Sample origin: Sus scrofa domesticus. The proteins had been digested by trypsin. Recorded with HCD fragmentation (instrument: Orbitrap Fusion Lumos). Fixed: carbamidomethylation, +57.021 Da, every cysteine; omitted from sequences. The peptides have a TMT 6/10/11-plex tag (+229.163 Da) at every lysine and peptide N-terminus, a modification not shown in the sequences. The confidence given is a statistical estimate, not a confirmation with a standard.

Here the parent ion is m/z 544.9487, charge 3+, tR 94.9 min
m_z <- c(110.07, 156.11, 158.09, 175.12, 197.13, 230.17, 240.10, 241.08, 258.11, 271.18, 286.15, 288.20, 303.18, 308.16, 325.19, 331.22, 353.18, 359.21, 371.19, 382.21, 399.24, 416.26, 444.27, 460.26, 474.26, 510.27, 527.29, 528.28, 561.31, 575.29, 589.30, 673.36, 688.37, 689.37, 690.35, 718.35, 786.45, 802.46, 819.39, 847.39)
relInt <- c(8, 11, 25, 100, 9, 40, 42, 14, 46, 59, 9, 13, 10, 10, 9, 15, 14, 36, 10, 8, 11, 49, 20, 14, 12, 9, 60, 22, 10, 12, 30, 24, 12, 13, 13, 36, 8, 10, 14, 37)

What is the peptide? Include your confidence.
ETEEELEQLQR (0.99)

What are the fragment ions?
175.12 is y1 +R, 303.18 is y2 +Q, 416.26 is y3 +L, 673.36 is y5 +EQ, 786.45 is y6 +L, 359.21 is b1 +E, 460.26 is b2 +T, 589.30 is b3 +E, 718.35 is b4 +E, 847.39 is b5 +E, 158.09 is y1-NH3, 286.15 is y2-NH3, 399.24 is y3-NH3, 527.29 is y4-NH3, 331.22 is a1, 561.31 is a3, 690.35 is a4, 819.39 is a5, 240.10 is internal-EQ-H2O, 258.11 is internal-EQ, 353.18 is internal-LEQ-H2O, 371.19 is internal-LEQ, 230.17 is cleaved tag